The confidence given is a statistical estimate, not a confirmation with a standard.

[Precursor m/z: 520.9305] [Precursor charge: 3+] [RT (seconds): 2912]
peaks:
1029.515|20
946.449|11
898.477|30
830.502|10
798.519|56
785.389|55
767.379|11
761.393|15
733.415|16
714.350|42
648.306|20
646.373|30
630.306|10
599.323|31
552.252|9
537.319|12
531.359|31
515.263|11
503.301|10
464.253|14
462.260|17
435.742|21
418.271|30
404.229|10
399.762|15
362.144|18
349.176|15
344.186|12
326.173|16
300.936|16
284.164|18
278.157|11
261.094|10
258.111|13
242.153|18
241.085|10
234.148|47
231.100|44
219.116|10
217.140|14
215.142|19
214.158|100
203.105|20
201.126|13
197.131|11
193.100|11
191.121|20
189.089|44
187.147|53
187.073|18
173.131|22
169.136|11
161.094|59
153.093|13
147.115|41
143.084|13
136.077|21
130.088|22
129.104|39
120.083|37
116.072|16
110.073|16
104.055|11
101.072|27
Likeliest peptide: TSLTEMLAN[+0.9840]HLDSK - confident, 99%
Mods: deamidation on N9; Molecular formula: C65H109N17O25S; Calculated mass: 1559.7501 Da; Mass error: +12.5 ppm; Share of listed intensity explained: 40%; Precursor neutral mass: 1559.770 Da
Assignments: imm M at 104.055, imm H at 110.073, y1-H2O at 129.104, y1-NH3 at 130.088, y1 at 147.115, a2 at 161.094, b2 at 189.089, y2 at 234.148, b3-H2O at 284.164, internal LTE-H2O at 326.173, internal LTE at 344.186, y3 at 349.176, internal TEM at 362.144, y4 at 462.260, y9++ at 515.263, y5 at 599.323, y11++ at 630.306, y6 at 714.350, y7-H2O at 767.379, y7 at 785.389, y8 at 898.477, y9 at 1029.515

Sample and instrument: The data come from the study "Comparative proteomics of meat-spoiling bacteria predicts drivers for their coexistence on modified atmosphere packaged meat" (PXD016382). Sample conditions: material: bacterial cells; medium: meat simulation medium; time: exponential growth phase. The protease used was trypsin. Fragmentation by HCD; spectra measured on Q Exactive HF-X.